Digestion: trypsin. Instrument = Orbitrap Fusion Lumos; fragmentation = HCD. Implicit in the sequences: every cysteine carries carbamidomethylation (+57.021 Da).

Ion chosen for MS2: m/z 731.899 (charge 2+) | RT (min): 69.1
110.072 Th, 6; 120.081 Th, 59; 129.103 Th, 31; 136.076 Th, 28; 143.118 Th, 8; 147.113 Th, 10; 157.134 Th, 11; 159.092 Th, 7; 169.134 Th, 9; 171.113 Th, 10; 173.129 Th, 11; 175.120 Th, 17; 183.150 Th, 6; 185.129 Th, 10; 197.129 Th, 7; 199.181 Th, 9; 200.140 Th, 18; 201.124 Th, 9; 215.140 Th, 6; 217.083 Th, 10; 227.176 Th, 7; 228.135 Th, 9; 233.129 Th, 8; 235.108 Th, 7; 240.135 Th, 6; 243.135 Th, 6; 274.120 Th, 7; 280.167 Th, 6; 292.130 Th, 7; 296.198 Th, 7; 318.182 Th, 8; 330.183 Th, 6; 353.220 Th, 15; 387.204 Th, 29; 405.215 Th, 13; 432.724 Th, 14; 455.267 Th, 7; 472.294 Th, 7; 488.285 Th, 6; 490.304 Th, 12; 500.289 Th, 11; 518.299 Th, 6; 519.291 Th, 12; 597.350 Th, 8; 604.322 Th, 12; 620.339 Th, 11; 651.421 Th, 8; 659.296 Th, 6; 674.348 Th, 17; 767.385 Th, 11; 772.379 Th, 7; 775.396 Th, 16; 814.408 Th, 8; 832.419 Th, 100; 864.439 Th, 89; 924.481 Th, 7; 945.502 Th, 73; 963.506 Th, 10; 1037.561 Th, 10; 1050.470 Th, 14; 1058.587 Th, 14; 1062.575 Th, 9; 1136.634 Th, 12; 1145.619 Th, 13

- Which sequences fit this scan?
  LGFSILGTGEELAR
Est. probability: 99%

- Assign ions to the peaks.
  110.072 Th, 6 ?; 120.081 Th, 59 imm(F); 129.103 Th, 31 ?; 136.076 Th, 28 ?; 143.118 Th, 8 a2; 147.113 Th, 10 ?; 157.134 Th, 11 int. LA-CO; 159.092 Th, 7 ?; 169.134 Th, 9 ?; 171.113 Th, 10 b2; 173.129 Th, 11 int. SI-CO; 175.120 Th, 17 y1; 183.150 Th, 6 ?; 185.129 Th, 10 int. LA; 197.129 Th, 7 ?; 199.181 Th, 9 int. IL-CO; 200.140 Th, 18 ?; 201.124 Th, 9 int. SI; 215.140 Th, 6 int. EL-CO; 217.083 Th, 10 ?; 227.176 Th, 7 int. IL; 228.135 Th, 9 ?; 233.129 Th, 8 ?; 235.108 Th, 7 int. FS; 240.135 Th, 6 ?; 243.135 Th, 6 int. EL; 274.120 Th, 7 int. GFS-H2O; 280.167 Th, 6 ?; 292.130 Th, 7 int. GFS; 296.198 Th, 7 ?; 318.182 Th, 8 b3; 330.183 Th, 6 ?; 353.220 Th, 15 ?; 387.204 Th, 29 b4-H2O; 405.215 Th, 13 b4; 432.724 Th, 14 ?; 455.267 Th, 7 ?; 472.294 Th, 7 ?; 488.285 Th, 6 y4; 490.304 Th, 12 a5; 500.289 Th, 11 b5-H2O; 518.299 Th, 6 b5; 519.291 Th, 12 ?; 597.350 Th, 8 ?; 604.322 Th, 12 ?; 620.339 Th, 11 ?; 651.421 Th, 8 ?; 659.296 Th, 6 ?; 674.348 Th, 17 y6; 767.385 Th, 11 ?; 772.379 Th, 7 ?; 775.396 Th, 16 y7; 814.408 Th, 8 y8-H2O; 832.419 Th, 100 y8; 864.439 Th, 89 ?; 924.481 Th, 7 ?; 945.502 Th, 73 y9; 963.506 Th, 10 ?; 1037.561 Th, 10 ?; 1050.470 Th, 14 ?; 1058.587 Th, 14 y10; 1062.575 Th, 9 ?; 1136.634 Th, 12 ?; 1145.619 Th, 13 y11

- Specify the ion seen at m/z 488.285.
  That peak, m/z 488.285, is y4: the last 4 residues (ELAR), charge 1+.

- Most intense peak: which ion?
  The peak at m/z 832.419 is the ion y8, which here means the last 8 residues (GTGEELAR), charge 1+.

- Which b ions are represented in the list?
  b2, b3, b4 and b5.

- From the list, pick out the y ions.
  y1, y4, y6, y7, y8, y9, y10 and y11.